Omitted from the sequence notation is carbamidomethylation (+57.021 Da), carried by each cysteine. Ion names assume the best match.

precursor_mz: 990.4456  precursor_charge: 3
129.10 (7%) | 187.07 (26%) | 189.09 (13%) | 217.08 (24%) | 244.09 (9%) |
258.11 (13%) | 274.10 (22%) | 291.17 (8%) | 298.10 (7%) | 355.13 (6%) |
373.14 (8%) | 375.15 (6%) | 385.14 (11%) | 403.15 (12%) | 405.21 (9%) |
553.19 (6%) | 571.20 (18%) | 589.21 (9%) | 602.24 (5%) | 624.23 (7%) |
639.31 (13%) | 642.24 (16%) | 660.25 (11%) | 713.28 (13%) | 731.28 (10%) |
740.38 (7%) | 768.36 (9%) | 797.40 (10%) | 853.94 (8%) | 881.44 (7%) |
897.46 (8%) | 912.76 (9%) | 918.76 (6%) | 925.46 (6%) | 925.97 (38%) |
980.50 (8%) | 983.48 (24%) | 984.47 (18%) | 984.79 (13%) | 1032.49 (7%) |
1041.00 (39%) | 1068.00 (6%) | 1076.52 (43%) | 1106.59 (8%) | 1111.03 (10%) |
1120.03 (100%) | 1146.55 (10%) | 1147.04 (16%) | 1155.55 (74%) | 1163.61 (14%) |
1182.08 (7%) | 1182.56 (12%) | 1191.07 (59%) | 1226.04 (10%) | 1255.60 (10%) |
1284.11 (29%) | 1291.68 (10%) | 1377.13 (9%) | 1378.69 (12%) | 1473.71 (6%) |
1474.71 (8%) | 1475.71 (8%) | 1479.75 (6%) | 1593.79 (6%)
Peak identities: 881.44 [y8+]; 1106.59 [y10+ +PK]; 1163.61 [y11+ +G]; 1291.68 [y13+ +GA]; 1378.69 [y14+ +S]; 1479.75 [y15+ +T]; 740.38 [y15++]; 1593.79 [y16+ +N]; 797.40 [y16++]; 853.94 [y17++ +L]; 897.46 [y18++ +S]; 925.97 [y19++ +G]; 983.48 [y20++ +D]; 1041.00 [y21++ +D]; 1076.52 [y22++ +A]; 1120.03 [y23++ +S]; 1155.55 [y24++ +A]; 1191.07 [y25++ +A]; 1255.60 [y26++ +E]; 1284.11 [y27++ +G]; 1377.13 [y29++ +GE]; 217.08 [b2+ +SE]; 274.10 [b3+ +G]; 403.15 [b4+ +E]; 589.21 [b6+ +GE]; 660.25 [b7+ +A]; 731.28 [b8+ +A]; 1032.49 [y21-NH3++]; 1068.00 [y22-NH3++]; 1111.03 [y23-H2O++]; 1146.55 [y24-H2O++]; 1147.04 [y24-NH3++]; 1182.08 [y25-H2O++]; 1182.56 [y25-NH3++]; 385.14 [b4-H2O+]; 571.20 [b6-H2O+]; 642.24 [b7-H2O+]; 713.28 [b8-H2O+]; 189.09 [a2+]; 984.79 [prec-NH3+++]; 187.07 [int EG]; 244.09 [int GEG]; 258.11 [int GEA]; 373.14 [int EGEG]
Best candidate: SEGEGEAASADDGSLNTSGAGPKSWQVPPPA
How sure: highly likely, 90%
Mods: none | Elemental formula: C124H189N35O50 | Intensity explained: 83% | Bonds covered: 20 of 30 | Protein: BRISC and BRCA1-A complex member 1 (BABAM1, Q9NWV8) | Position in protein: 49-79 | Species: Homo sapiens | Order not fixed by the main ion series: S1-E2, G19-A20, P22-K23, S24-A31

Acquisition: Sampled organism(s): Homo sapiens. MS/MS fragmentation: HCD.